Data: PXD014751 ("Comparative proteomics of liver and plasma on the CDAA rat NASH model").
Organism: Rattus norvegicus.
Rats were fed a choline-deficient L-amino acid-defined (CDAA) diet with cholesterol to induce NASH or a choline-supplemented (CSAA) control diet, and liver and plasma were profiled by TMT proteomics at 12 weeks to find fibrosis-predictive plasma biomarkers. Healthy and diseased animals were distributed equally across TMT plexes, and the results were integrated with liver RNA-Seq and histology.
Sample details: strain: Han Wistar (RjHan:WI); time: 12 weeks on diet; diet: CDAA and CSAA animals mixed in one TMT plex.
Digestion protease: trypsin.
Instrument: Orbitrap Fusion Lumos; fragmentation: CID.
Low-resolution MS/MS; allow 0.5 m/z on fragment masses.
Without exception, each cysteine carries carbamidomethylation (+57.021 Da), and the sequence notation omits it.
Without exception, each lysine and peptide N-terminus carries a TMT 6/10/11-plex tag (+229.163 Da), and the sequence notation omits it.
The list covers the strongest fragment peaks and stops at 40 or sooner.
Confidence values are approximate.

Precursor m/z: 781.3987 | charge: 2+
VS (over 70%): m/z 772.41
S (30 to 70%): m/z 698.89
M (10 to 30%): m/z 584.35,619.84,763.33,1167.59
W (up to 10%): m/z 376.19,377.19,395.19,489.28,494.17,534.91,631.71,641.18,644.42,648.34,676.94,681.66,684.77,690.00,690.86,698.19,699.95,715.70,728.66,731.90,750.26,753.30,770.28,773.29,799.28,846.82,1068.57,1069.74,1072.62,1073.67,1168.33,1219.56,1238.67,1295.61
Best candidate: LPDEDPTAVAGTF - confident
Mods: only the fixed ones
Chemical formula: C67[13C]4H109N14[15N]O24
Calculated monoisotopic mass: 1560.7874 Da
Precursor mass error: -2.9 ppm
Backbone bonds with an ion: 6 of 12
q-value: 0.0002
From protein: Coatomer subunit gamma (Copg2, A0ABK0L4I3)
Position in protein: 724-736
Precursor neutral mass: 1560.783 Da
Stretches of unproven order: P2-D5, P6-A8, T12-F13
Peaks accounted for: 377.19 = y4-H2O, 395.19 = y4, 494.17 = y5, 648.34 = y7-H2O, 763.33 = y8, 772.41 = p-H2O++, 799.28 = b5, 1068.57 = b8, 1069.74 = b8 isotope, 1167.59 = b9, 1219.56 = y12, 1238.67 = b10, 1295.61 = b11